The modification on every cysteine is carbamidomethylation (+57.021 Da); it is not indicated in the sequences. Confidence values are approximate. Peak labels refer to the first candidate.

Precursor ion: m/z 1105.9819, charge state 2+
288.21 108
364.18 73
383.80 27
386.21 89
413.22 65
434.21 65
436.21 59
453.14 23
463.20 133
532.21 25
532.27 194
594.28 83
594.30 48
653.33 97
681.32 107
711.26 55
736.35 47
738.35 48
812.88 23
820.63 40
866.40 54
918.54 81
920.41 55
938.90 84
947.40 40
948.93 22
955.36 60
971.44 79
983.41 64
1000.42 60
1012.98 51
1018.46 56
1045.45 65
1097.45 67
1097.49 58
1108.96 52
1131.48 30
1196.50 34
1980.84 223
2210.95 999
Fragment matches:
- y2 +LR, 288.21
- y4 +DE, 532.27
- y6 +GF, 736.35
- y10, 1196.50
- y16(2+), 947.40
- y17 +S, 1980.84
- b5, 594.30
- b6 +S, 681.32
- b7 +G, 738.35
- y16-NH3(2+), 938.90
- b4-H2O, 463.20
- a6, 653.33
- precursor-NH3(2+), 1097.45
- precursor, 2210.95
- internal-SYI, 364.18
Rank 1: MVSYISGNYDTDEGFDELR, confident, 99%
Modifications: none; Formula: C95H139N23O36S; Error: +0.8 ppm; Explained intensity: 63%; Bonds covered: 9 of 18; Source protein: Glucose-6-phosphate 1-dehydrogenase (ZWF1, P11412); Protein's organism: Saccharomyces cerevisiae; Precursor neutral mass: 2209.949 Da; Residues whose order the peaks leave open: M1-V2, Y4-I5, N8-Y9, D10-E13, G14-F15, D16-E17, L18-R19

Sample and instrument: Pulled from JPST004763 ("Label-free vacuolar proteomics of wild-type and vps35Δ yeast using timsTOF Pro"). Sample source (organism): Saccharomyces cerevisiae. Conditions of this sample: strain: BY4741; material: isolated vacuoles; genotype: vps35 deletion; time: stationary phase. Cleaved with trypsin. Spectra from timsTOF Pro.